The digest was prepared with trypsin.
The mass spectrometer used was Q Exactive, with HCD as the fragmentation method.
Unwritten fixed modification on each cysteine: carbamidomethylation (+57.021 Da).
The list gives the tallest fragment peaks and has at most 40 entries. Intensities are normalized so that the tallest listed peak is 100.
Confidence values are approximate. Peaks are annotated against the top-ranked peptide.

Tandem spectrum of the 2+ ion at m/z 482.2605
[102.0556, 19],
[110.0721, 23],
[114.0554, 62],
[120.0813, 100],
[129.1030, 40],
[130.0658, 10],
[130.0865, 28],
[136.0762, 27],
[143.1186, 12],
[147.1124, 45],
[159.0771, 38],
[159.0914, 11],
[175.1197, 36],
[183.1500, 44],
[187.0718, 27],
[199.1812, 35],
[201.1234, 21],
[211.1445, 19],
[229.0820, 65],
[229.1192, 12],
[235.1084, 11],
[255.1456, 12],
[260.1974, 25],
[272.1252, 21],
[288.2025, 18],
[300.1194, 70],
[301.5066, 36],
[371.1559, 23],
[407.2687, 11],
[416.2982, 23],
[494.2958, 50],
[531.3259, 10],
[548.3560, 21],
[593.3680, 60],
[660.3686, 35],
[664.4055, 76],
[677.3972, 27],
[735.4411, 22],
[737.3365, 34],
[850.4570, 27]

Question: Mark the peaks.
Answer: 147.1124: y1 +K, 260.1974: y2 +L, 407.2687: y3 +F, 494.2958: y4 +S, 593.3680: y5 +V, 664.4055: y6 +A, 735.4411: y7 +A, 850.4570: y8 +D, 114.0554: b1 +[Acetyl]-A, 229.0820: b2 +D, 300.1194: b3 +A, 371.1559: b4 +A, 129.1030: y1-18, 130.0865: y1-17, 272.1252: a3, 159.0771: int. DA-28, 187.0718: int. DA, 235.1084: int. SF, 120.0813: imm. F

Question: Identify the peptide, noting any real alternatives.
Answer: [Acetyl]-ADAAVSFLK, 99%

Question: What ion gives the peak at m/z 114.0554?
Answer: The peak at m/z 114.0554 belongs to b1, i.e. the first residue (A), charge 1+.

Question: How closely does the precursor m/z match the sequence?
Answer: Error -0.9 ppm vs. calculated m/z 482.2609.

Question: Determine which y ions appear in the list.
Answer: y1, y2, y3, y4, y5, y6, y7 and y8.